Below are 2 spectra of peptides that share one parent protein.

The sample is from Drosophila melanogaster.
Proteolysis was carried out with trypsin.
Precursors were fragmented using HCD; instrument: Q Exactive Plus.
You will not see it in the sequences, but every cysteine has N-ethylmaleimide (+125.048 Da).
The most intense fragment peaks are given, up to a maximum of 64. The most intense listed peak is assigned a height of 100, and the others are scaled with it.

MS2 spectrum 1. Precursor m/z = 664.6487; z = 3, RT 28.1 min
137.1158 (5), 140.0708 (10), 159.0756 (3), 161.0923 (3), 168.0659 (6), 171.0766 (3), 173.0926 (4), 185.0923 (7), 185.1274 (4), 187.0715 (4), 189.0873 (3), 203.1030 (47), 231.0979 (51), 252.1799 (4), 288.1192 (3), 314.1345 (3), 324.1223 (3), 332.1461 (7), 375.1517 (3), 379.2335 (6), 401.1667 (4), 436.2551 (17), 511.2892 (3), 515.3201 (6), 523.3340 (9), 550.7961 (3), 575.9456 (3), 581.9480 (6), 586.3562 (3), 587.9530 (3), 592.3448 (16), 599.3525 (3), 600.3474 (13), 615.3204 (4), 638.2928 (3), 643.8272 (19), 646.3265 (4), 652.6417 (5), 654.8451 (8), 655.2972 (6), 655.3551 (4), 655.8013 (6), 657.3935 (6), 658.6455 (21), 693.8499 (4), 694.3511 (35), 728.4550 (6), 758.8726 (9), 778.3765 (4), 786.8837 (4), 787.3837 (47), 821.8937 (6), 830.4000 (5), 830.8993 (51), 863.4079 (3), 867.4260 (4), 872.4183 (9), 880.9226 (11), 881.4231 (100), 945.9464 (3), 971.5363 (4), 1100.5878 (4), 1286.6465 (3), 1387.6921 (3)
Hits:
1. TETSGETGEENEK(+8)GVGPPR(+10) (confidence 99%)
Assignments:
m/z 159.08: int. TG
m/z 161.09: int. TS-CO
m/z 171.08: int. TS-H2O
m/z 185.13: y1
m/z 187.07: int. GE
m/z 189.09: int. TS
m/z 203.10: a2
m/z 231.10: b2
m/z 288.12: int. GET
m/z 314.13: b3-H2O
m/z 332.15: b3
m/z 375.15: int. ETSG
m/z 379.23: y3
m/z 401.17: b4-H2O
m/z 436.26: y4
m/z 550.80: y10^2+
m/z 587.95: y17^3+
m/z 592.34: y6
m/z 615.32: y11^2+
m/z 643.83: y12^2+
m/z 658.65: parent-H2O^3+
m/z 694.35: y13^2+
m/z 728.46: y7
m/z 758.87: y14^2+
m/z 778.38: y15-H2O^2+
m/z 787.38: y15^2+
m/z 821.89: y16-H2O^2+
m/z 830.90: y16^2+
m/z 872.42: y17-H2O^2+
m/z 881.42: y17^2+
m/z 945.95: y18^2+
m/z 971.54: y9
m/z 1100.59: y10
m/z 1286.65: y12
m/z 1387.69: y13

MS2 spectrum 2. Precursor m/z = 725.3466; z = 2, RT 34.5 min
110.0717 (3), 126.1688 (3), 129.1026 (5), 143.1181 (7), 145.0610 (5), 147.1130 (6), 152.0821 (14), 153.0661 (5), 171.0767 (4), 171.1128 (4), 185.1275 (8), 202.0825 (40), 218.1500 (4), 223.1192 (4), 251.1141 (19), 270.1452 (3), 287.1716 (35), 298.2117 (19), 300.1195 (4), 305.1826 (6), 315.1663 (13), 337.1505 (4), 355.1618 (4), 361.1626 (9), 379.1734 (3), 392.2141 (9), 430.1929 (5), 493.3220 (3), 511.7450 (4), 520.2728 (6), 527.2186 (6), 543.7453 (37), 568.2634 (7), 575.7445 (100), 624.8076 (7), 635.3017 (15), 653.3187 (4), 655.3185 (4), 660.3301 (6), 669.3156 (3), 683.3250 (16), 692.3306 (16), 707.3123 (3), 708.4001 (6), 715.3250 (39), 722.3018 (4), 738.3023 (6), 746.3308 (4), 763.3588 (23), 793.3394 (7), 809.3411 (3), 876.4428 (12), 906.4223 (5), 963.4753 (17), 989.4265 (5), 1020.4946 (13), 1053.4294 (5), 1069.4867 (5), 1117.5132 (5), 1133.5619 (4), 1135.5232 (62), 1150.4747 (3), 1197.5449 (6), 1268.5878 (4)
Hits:
1. SGGLN(deam)GSIQDQSSAK (confidence 99%)
Assignments:
m/z 129.10: y1-H2O
m/z 143.12: int. GL-CO
m/z 145.06: b2
m/z 147.11: y1
m/z 171.11: int. GL
m/z 202.08: b3
m/z 218.15: y2
m/z 287.17: y3-H2O
m/z 305.18: y3
m/z 315.17: b4
m/z 392.21: y4
m/z 430.19: b5
m/z 520.27: y5
m/z 568.26: y11^2+
m/z 624.81: y12^2+
m/z 635.30: y6
m/z 653.32: y13^2+
m/z 669.32: b8-H2O
m/z 746.33: y7-NH3
m/z 763.36: y7
m/z 876.44: y8
m/z 963.48: y9
m/z 1020.49: y10
m/z 1117.51: y11-H2O
m/z 1135.52: y11

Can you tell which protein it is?
Regulatory protein zeste (Dmel\CG3548, Q9W140).

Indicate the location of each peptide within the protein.
TETSGETGEENEKGVGPPR (262-280), SGGLNGSIQDQSSAK (409-423).

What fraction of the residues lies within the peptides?
Residues covered: 34; residues in the protein: 453; coverage: 8%.